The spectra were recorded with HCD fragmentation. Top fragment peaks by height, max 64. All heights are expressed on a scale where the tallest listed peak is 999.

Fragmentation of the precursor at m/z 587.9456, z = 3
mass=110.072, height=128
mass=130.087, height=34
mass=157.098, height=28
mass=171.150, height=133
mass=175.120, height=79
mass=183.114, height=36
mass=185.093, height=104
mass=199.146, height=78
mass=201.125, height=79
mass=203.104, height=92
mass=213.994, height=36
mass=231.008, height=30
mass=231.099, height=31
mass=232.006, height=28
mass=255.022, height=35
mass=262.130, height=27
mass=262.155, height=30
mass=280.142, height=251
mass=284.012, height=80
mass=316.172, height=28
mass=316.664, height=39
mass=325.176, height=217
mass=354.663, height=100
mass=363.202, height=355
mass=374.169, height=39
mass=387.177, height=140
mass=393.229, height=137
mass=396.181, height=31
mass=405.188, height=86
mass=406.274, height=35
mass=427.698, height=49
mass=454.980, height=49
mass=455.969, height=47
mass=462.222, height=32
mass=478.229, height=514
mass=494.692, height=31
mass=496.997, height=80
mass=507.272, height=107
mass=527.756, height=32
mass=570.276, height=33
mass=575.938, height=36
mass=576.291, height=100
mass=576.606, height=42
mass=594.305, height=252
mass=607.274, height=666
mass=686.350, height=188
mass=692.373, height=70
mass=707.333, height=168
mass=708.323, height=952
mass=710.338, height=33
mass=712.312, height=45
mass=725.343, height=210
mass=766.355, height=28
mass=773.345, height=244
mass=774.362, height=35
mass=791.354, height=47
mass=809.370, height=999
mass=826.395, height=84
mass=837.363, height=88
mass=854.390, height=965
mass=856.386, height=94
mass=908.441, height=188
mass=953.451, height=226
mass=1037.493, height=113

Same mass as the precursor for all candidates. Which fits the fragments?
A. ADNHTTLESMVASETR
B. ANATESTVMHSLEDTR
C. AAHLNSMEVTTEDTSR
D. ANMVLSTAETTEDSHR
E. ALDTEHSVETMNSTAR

C
How many b and y ions match? 2 for A, 2 for B, 20 for C, 1 for D and 2 for E.

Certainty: 0.99
Explained peaks:
- H immonium, 110.072
- y1, 175.120
- int VT-H2O, 183.114
- int TT-H2O, 185.093
- int VT, 201.125
- int TT, 203.104
- int TE, 231.099
- b3-H2O, 262.130
- y2, 262.155
- b3, 280.142
- y6(2+), 354.663
- y3, 363.202
- b4, 393.229
- y7-H2O(2+), 396.181
- y7(2+), 405.188
- b8(2+), 427.698
- y4, 478.229
- b5, 507.272
- b10(2+), 527.756
- b6-H2O, 576.291
- b6, 594.305
- y5, 607.274
- b7-H2O, 707.333
- y6, 708.323
- b7, 725.343
- y7-H2O, 791.354
- y7, 809.370
- a8, 826.395
- b8-NH3, 837.363
- b8, 854.390
- y8, 908.441
- b9, 953.451
- y9, 1037.493